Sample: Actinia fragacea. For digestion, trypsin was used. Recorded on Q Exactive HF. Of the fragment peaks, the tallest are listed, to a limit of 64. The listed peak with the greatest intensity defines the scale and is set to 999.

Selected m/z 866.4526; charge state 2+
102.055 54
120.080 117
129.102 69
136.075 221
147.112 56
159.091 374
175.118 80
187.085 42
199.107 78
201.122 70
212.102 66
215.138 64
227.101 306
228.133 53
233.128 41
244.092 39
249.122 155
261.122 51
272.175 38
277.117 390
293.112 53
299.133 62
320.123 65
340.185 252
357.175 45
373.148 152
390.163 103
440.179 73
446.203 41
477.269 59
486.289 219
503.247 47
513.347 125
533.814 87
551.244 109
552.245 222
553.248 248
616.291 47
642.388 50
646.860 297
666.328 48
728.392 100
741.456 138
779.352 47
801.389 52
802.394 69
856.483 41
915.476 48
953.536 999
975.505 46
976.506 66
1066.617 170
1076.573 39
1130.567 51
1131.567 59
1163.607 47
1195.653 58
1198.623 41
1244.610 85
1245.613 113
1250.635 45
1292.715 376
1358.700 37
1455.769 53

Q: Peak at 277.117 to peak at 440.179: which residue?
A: A difference of 163.062 is observed; it matches tyrosine (Y), residue mass 163.063.

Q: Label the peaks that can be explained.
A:
mz,ion
175.118,y1
513.347,y4
642.388,y5
741.456,y6
856.483,y7
953.536,y8
477.269,y8++
1066.617,y9
533.814,y9++
1195.653,y10
1292.715,y11
646.860,y11++
1455.769,y12
728.392,y12++
277.117,b2
440.179,b3
779.352,b6
249.122,a2
199.107,int PE-CO
227.101,int PE
233.128,int YP-CO
261.122,int YP
293.112,int EY
340.185,int PEL
390.163,int EYP
503.247,int YPEL
102.055,immonium E
120.080,immonium F
136.075,immonium Y

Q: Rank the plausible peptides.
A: FEYPELPDVEPLKR
Estimated probability: 0.99

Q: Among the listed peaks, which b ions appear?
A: b2, b3 and b6.

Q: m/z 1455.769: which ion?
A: m/z 1455.769 is y12: the last 12 residues (YPELPDVEPLKR), charge 1+.

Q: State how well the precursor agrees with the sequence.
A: Using the theoretical m/z of 866.4512, one obtains an error of +1.6 ppm.

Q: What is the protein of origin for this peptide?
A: Natterin-4-like (LOC116306141, A0A6P8IY19, Actinia tenebrosa), residues 184 to 197.